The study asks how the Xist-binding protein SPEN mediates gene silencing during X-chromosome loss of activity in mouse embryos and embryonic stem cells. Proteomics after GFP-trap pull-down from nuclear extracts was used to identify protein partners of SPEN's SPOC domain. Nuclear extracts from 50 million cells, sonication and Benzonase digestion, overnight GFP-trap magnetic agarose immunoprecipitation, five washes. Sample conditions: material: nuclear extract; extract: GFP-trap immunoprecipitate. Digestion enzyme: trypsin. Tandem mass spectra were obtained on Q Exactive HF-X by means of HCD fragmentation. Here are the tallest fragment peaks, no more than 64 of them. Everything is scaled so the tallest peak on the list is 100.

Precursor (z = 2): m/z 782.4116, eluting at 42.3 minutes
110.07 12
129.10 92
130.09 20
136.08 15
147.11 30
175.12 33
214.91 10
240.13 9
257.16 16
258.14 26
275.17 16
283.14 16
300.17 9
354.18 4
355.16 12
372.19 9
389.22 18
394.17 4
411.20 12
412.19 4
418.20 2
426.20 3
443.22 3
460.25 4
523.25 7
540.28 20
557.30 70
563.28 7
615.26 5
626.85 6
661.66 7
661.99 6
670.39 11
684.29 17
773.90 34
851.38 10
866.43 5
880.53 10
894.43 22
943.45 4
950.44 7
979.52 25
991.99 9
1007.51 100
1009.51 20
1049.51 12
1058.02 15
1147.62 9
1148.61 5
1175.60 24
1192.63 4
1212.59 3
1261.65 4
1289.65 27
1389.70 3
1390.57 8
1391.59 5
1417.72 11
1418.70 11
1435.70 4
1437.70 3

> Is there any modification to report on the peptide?
Yes, it bears cyclisation to pyroglutamate on the N-terminus.

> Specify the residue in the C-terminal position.
It is lysine (K).

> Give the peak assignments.
y1-18: 129.10
y1-17: 130.09
y1: 147.11
y2-18: 257.16
y2-17: 258.14
y2: 275.17
int PAN: 283.14
y3-17: 372.19
y3: 389.22
int PANQ: 411.20
y4-17: 443.22
y4: 460.25
y5-17: 540.28
y5: 557.30
y11^2: 626.85
y6: 670.39
b6: 684.29
precursor-17^2: 773.90
y8: 880.53
b8: 894.43
a9: 979.52
b9: 1007.51
b11: 1175.60
a12: 1261.65
b12: 1289.65
a13: 1389.70
b13: 1417.72

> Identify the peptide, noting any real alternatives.
1) (-17.03)-QAESERPILPANQK: 0.99

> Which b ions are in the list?
b6, b8, b9, b11, b12 and b13.

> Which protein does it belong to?
Microprocessor complex subunit DGCR8 (Dgcr8, Q9EQM6), residues 475 to 488.

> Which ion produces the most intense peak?
m/z 1007.51 is b9: the first 9 residues (QAESERPIL), charge 1+.